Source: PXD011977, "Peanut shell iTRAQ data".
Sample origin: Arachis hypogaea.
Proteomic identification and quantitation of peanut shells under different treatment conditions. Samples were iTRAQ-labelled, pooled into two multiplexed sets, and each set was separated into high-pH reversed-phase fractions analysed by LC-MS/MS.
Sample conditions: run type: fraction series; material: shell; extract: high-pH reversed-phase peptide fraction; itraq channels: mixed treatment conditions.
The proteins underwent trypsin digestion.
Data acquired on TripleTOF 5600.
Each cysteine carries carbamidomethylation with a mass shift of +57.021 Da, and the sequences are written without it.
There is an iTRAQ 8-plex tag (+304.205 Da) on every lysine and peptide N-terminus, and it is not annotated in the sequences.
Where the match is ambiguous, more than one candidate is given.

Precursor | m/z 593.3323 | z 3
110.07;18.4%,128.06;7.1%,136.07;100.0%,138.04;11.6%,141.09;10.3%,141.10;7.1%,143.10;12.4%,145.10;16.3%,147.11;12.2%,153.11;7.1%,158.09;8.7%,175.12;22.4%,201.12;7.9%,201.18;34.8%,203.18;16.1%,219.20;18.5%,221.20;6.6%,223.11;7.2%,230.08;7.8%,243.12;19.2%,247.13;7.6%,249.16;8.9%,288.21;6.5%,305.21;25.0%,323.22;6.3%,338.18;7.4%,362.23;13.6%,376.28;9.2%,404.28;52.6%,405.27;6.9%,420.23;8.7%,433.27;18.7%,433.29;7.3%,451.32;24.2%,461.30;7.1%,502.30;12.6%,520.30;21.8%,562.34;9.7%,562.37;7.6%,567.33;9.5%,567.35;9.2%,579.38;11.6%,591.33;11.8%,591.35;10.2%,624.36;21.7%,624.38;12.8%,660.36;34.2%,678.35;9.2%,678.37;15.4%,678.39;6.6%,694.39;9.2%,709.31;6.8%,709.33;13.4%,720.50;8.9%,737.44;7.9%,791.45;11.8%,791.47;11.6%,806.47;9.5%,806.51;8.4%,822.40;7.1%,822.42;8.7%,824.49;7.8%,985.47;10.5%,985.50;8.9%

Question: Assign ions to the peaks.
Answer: 451.32 y(1)+ +K | 579.38 y(2)+ +Q | 694.39 y(3)+ +D | 791.45 y(4)+ +P | 404.28 b(1)+ +V | 567.35 b(2)+ +Y | 624.36 b(3)+ +G | 737.44 b(4)+ +I | 824.49 b(5)+ +S | 562.34 y(2)-NH3+ | 806.47 b(5)-H2O+ | 376.28 a(1)+ | 136.07 Imm-Y | 305.21 intact tag

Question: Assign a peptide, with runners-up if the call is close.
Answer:
* VYGISYPDQK | 0.99

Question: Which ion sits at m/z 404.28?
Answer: The peak at m/z 404.28 is b(1)+: the first residue (V), charge 1+.

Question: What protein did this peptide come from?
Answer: threonine--tRNA ligase (Ahy_A05g025339, A0A445D857), residues 296 to 305; the same sequence is also encoded elsewhere (other genes: 2).

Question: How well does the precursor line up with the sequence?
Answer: Taking 593.3363 as the calculated m/z, the error equals -6.8 ppm.